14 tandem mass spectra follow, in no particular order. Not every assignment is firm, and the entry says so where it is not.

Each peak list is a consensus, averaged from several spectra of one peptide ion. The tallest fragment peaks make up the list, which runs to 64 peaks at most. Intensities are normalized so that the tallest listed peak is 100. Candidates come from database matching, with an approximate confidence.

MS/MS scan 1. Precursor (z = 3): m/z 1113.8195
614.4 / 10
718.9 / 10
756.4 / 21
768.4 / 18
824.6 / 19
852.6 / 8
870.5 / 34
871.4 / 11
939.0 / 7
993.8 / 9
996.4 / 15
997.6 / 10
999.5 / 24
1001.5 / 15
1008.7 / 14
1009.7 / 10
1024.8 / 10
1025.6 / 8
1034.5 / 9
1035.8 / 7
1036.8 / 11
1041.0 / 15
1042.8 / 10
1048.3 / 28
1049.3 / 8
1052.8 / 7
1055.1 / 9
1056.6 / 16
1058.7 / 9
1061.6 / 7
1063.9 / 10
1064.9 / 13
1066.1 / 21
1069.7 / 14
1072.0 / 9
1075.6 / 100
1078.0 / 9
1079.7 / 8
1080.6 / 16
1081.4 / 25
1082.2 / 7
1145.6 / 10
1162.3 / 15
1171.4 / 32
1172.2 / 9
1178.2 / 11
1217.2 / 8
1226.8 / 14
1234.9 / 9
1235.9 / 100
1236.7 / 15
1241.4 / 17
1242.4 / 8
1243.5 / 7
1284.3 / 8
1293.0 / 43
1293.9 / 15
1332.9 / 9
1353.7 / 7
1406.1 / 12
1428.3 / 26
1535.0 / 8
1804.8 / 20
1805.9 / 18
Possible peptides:
1. SPSDVKPLPSPDTDVPLS[Phospho]SVEIENPETS[Phospho]DQ, probability 0.30
2. SPSDVKPLPSPDTDVPLSS[Phospho]VEIENPETS[Phospho]DQ, probability 0.25
3. SPSDVKPLPSPDTDVPLS[Phospho]SVEIENPET[Phospho]SDQ, probability 0.15
4. SPSDVKPLPSPDTDVPLSS[Phospho]VEIENPET[Phospho]SDQ, probability 0.15
Positional isomers that this scan does not fully resolve.
Identified fragments for the first candidate: y6 = 756.4; y7 = 870.5; y8 = 999.5; y15 = 1804.8; y27²⁺ = 1535.0; b6 = 614.4; b8 = 824.6; b10 = 1008.7; b14²⁺ = 718.9; b15²⁺ = 768.4; b22²⁺ = 1171.4; b23²⁺ = 1235.9; b24²⁺ = 1293.0; b26²⁺ = 1406.1; b22-H2O²⁺ = 1162.3; b23-H2O²⁺ = 1226.8; precursor-H3PO4³⁺ = 1081.4; y7 M+1 = 871.4; b10 M+1 = 1009.7

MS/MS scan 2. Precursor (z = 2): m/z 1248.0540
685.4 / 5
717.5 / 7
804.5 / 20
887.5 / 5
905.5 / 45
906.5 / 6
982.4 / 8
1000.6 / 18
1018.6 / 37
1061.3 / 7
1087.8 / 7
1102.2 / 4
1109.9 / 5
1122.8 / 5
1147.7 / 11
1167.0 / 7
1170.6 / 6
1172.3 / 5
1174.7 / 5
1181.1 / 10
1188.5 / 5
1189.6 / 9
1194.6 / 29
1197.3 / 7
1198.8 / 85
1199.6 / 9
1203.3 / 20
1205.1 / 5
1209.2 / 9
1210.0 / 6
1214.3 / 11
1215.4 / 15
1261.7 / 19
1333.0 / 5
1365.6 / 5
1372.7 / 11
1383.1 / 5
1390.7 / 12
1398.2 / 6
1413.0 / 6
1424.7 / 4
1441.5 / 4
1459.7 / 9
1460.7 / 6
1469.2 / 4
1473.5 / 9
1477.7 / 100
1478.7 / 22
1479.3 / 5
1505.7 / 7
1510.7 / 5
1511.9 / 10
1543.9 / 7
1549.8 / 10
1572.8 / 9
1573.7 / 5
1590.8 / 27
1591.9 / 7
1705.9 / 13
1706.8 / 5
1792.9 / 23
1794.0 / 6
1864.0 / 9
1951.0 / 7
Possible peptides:
1. VC[Carbamidomethyl]DLGSASDISENEITSY[Phospho]LVSR, probability 0.98
Identified fragments: y5 = 717.5; y6 = 804.5; y7 = 905.5; y8 = 1018.6; y9 = 1147.7; y10 = 1261.7; y11 = 1390.7; y12 = 1477.7; y14 = 1705.9; y15 = 1792.9; y16 = 1864.0; y17 = 1951.0; y19²⁺ = 1061.3; y21²⁺ = 1198.8; y11-H2O = 1372.7; y21-H2O²⁺ = 1189.6; b7-H2O = 685.4; b14-H2O = 1459.7; b10-H2O or y8-H2O = 1000.6; b15-H2O or y13-H2O = 1572.8; b15 or y13 = 1590.8; y7 M+1 = 906.5; y12 M+1 = 1478.7; y14 M+1 = 1706.8; y15 M+1 = 1794.0

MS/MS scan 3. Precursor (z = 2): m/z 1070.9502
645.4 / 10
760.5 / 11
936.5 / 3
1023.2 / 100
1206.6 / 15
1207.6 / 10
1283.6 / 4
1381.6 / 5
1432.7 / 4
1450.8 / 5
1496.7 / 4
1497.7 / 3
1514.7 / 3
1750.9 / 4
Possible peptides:
1. S[Phospho]HSKGDQDAIFDDDIQNR, probability 0.30
2. SHS[Phospho]KGDQDAIFDDDIQNR, probability 0.30
Positional isomers that this scan does not fully resolve.
Identified fragments for the first candidate: y5 = 645.4; y6 = 760.5; y10 = 1206.6; b12 = 1381.6; b13 = 1496.7; y12-NH3 = 1432.7; b12-H3PO4 = 1283.6; y10 M+1 = 1207.6; b13 M+1 = 1497.7

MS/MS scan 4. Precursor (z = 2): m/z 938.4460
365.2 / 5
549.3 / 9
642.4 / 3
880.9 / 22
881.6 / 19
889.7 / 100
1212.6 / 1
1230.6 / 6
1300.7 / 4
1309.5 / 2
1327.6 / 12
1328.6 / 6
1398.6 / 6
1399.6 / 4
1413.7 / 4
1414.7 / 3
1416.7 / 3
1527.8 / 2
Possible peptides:
1. NHILAPTQEDDS[Phospho]IKSK, probability 0.50
2. NHILAPTQEDDSIKS[Phospho]K, probability 0.35
Positional isomers that this scan does not fully resolve.
Identified fragments for the first candidate: y5 = 642.4; y10 = 1230.6; y11 = 1327.6; y12 = 1398.6; y15²⁺ = 881.6; b3 = 365.2; b5 = 549.3; y10-H2O = 1212.6; y11-H2O = 1309.5; y12-H3PO4 = 1300.7; y13-H3PO4 = 1413.7; b13-H3PO4 = 1416.7; precursor-H3PO4²⁺ = 889.7; y11 M+1 = 1328.6; y12 M+1 = 1399.6; y13-H3PO4 M+1 = 1414.7

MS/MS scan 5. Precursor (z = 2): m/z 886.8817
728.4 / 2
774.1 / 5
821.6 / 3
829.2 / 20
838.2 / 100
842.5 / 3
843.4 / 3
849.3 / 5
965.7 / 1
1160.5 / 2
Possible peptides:
1. KQS[Phospho]YTKNDDSMFTK, probability 0.45
2. KQSYT[Phospho]KNDDSMFTK, probability 0.30
3. KQSY[Phospho]TKNDDSMFTK, probability 0.10
Positional isomers that this scan does not fully resolve.
Identified fragments for the first candidate: y6 = 728.4; b9 = 1160.5; y13-H3PO4²⁺ = 774.1; precursor-H3PO4²⁺ = 838.2

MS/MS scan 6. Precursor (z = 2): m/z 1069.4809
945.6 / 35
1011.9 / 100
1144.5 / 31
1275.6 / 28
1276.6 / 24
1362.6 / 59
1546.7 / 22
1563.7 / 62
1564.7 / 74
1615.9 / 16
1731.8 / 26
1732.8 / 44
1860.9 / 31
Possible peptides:
1. NFSLISNSMTS[Phospho]NELLEMK, probability 0.60
2. NFSLISNSMT[Phospho]SNELLEMK, probability 0.25
Positional isomers that this scan does not fully resolve.
Identified fragments for the first candidate: y9 = 1144.5; y10 = 1275.6; y11 = 1362.6; y13 = 1563.7; b15 = 1731.8; b16 = 1860.9; y8-H3PO4 = 945.6; y13-NH3 = 1546.7; y10 M+1 = 1276.6; y13 M+1 = 1564.7

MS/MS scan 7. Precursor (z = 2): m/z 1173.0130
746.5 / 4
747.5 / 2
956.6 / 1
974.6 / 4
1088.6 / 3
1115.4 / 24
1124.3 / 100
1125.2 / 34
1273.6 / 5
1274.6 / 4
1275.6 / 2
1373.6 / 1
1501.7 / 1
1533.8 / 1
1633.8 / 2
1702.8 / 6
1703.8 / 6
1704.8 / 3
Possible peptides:
1. S[Phospho]TNNKSTMQGQDNIQINSER, probability 0.40
2. STNNKS[Phospho]TMQGQDNIQINSER, probability 0.25
3. ST[Phospho]NNKSTMQGQDNIQINSER, probability 0.20
4. STNNKST[Phospho]MQGQDNIQINSER, probability 0.05
Positional isomers that this scan does not fully resolve.
Identified fragments for the first candidate: y6 = 746.5; y9 = 1088.6; y11 = 1273.6; y15-H2O = 1702.8; b9-H3PO4 = 974.6; b14-H3PO4 = 1501.7; precursor-H3PO4²⁺ = 1124.3; y6 M+1 = 747.5

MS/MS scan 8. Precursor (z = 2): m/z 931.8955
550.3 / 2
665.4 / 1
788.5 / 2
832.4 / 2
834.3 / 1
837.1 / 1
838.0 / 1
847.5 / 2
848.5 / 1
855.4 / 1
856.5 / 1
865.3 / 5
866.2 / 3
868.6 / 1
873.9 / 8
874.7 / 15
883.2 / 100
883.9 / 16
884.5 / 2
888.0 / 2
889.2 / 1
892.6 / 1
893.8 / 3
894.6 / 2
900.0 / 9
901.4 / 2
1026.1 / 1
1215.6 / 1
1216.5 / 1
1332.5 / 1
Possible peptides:
1. TAQDDNS[Phospho]SVLSDGKSMK, probability 0.35
2. TAQDDNSS[Phospho]VLSDGKSMK, probability 0.25
3. TAQDDNSSVLS[Phospho]DGKSMK, probability 0.25
Positional isomers that this scan does not fully resolve.
Identified fragments for the first candidate: y8 = 865.3; y8-H2O = 847.5; precursor-H3PO4²⁺ = 883.2; y8-H2O M+1 = 848.5; y8 M+1 = 866.2

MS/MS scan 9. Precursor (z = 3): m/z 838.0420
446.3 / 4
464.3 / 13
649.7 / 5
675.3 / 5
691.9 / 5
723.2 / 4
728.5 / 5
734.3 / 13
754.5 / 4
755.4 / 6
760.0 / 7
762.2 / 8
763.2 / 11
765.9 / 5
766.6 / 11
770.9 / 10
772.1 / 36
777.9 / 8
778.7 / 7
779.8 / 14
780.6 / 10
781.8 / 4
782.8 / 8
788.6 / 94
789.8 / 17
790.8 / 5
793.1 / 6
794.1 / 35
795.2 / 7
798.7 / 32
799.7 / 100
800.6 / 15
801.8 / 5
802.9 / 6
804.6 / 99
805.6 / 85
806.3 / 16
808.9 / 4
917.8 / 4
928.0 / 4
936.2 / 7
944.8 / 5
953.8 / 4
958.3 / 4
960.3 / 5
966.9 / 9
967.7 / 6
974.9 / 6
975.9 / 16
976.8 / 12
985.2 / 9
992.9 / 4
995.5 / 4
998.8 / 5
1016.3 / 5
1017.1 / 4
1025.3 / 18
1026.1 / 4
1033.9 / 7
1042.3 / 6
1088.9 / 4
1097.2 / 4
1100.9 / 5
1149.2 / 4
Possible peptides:
1. NTTLNNHNNHHLNSS[Phospho]GNVPYGK, probability 0.75
2. NTTLNNHNNHHLNS[Phospho]SGNVPYGK, probability 0.20
Positional isomers that this scan does not fully resolve.
Identified fragments for the first candidate: y4 = 464.3; y7 = 734.3; y16²⁺ = 928.0; y17²⁺ = 985.2; y20²⁺ = 1149.2; y20³⁺ = 766.6; b13²⁺ = 763.2; b14²⁺ = 806.3; b18²⁺ = 1025.3; y18-H3PO4²⁺ = 992.9; b17-NH3²⁺ or b17-H2O²⁺ = 966.9

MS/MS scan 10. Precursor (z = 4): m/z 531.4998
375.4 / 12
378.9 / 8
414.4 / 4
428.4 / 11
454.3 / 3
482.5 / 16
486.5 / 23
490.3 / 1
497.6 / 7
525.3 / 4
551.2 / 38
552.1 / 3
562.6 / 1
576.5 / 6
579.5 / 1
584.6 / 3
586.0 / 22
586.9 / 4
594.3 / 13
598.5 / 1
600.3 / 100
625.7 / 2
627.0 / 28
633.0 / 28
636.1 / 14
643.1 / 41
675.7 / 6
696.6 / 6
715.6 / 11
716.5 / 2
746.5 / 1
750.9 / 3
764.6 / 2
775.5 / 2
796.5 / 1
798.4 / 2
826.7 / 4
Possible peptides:
1. VKC[Carbamidomethyl]HAC[Carbamidomethyl]VGGT[Phospho]VVREDIDK, probability 0.99
Identified fragments: y3 = 375.4; y6 = 775.5; y16³⁺ = 633.0; b4 = 525.3; b6²⁺ = 378.9; b7²⁺ = 428.4; y11-H3PO4²⁺ = 586.0; y13-H3PO4²⁺ = 715.6; y14-H3PO4²⁺ = 750.9; y16-H3PO4³⁺ = 600.3; b11-H3PO4²⁺ = 576.5; b15-H3PO4³⁺ = 551.2

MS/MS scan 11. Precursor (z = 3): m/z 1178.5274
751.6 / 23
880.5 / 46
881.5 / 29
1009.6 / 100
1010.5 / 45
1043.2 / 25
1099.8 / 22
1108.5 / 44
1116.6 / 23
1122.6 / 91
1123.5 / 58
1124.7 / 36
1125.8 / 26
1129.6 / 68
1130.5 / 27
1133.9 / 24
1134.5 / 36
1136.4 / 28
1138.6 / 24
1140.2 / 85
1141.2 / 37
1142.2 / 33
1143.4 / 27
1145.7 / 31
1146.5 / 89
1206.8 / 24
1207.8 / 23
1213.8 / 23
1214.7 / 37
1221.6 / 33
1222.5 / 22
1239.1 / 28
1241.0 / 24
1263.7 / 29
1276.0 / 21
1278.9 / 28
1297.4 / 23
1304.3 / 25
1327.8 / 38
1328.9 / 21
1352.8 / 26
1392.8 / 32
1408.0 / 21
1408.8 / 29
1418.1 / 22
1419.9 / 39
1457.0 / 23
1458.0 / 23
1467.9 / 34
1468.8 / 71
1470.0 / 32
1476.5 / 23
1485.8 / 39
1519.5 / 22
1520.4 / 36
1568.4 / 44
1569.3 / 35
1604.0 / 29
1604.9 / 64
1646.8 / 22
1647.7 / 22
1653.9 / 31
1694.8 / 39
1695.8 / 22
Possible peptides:
1. VEVASITEEVEEEEKSVS[Phospho]EEVLEEEGSTTEK, probability 0.65
2. VEVASITEEVEEEEKS[Phospho]VSEEVLEEEGSTTEK, probability 0.30
3. VEVASIT[Phospho]EEVEEEEKSVSEEVLEEEGSTTEK, probability 0.05
Positional isomers that this scan does not fully resolve.
Identified fragments for the first candidate: y7 = 751.6; y8 = 880.5; y9 = 1009.6; y10 = 1122.6; y11 = 1221.6; y14 = 1646.8; y21²⁺ = 1239.1; y24²⁺ = 1418.1; y25²⁺ = 1467.9; y27²⁺ = 1568.4; y28²⁺ = 1604.0; b21²⁺ = 1206.8; b23²⁺ = 1327.8; b25²⁺ = 1457.0; y23-H3PO4²⁺ = 1304.3; y24-H2O²⁺ = 1408.8; b23-H3PO4²⁺ = 1278.9; b25-H3PO4²⁺ = 1408.0; y8 M+1 = 881.5; y9 M+1 = 1010.5; y10 M+1 = 1123.5; y11 M+1 = 1222.5; y14 M+1 = 1647.7

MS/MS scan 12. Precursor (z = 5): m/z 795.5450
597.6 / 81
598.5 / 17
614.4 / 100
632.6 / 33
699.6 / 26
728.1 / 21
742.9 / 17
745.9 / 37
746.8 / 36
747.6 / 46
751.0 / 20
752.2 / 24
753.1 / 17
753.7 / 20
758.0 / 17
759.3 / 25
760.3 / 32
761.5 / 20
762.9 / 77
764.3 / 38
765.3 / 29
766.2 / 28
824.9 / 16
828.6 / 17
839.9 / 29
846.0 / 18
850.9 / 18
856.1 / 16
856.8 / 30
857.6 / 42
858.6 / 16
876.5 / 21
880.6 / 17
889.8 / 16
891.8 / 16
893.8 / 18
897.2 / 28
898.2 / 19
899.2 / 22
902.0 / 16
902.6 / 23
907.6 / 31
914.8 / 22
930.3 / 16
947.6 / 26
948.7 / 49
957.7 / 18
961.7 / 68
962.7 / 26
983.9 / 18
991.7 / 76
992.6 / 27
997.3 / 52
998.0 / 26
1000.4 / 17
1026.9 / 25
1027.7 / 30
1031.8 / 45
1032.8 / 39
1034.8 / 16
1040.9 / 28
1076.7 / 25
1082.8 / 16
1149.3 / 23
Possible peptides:
1. KQDVLYETDKPQTMDEASY[Phospho]EETVDEDAHHVNEK, probability 0.45
2. KQDVLYETDKPQTMDEASYEET[Phospho]VDEDAHHVNEK, probability 0.25
3. KQDVLYETDKPQTMDEAS[Phospho]YEETVDEDAHHVNEK, probability 0.15
Positional isomers that this scan does not fully resolve.
Identified fragments for the first candidate: y16²⁺ = 991.7; y17²⁺ = 1026.9; y19²⁺ = 1149.3; b6 = 747.6; b7 = 876.5; b17²⁺ = 997.3; b16²⁺ or y24³⁺ = 961.7

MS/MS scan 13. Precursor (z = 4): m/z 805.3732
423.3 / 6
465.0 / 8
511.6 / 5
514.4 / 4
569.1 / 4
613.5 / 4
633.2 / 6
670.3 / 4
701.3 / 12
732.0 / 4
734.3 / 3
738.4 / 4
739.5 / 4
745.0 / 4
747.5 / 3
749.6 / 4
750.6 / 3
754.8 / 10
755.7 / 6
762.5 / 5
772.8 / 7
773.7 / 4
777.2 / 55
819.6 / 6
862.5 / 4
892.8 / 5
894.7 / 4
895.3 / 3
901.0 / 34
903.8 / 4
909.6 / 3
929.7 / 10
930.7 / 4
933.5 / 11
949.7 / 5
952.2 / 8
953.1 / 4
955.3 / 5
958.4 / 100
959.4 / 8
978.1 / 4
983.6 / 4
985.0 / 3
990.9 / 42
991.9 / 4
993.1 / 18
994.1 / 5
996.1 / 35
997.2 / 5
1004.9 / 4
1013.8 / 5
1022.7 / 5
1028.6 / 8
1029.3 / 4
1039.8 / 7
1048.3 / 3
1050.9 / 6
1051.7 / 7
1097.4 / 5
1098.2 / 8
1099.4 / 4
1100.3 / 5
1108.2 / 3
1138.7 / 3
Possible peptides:
1. HIYQRDDVS[Phospho]EIC[Carbamidomethyl]DNEKDIKLEDYLK, probability 0.90
Identified fragments: y3 = 423.3; y12²⁺ = 754.8; b16-H3PO4²⁺ = 993.1

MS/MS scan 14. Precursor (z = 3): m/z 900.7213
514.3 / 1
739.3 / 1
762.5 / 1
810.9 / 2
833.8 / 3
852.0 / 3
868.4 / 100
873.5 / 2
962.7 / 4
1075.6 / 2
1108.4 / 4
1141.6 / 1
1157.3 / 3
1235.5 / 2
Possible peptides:
1. [Acetyl]-MDVYKEENS[Phospho]DLLNHQEEEISR, probability 0.85
Identified fragments: y9 = 1141.6; y18²⁺ = 1157.3; y14-H3PO4²⁺ = 833.8; y16-H3PO4²⁺ = 962.7; y18-H3PO4²⁺ = 1108.4; b10-H3PO4 = 1235.5; precursor-H3PO4³⁺ = 868.4

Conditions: The sample was prepared from Plasmodium falciparum. Fragmentation type: CID. MS2 resolution: low (0.5 m/z tolerance).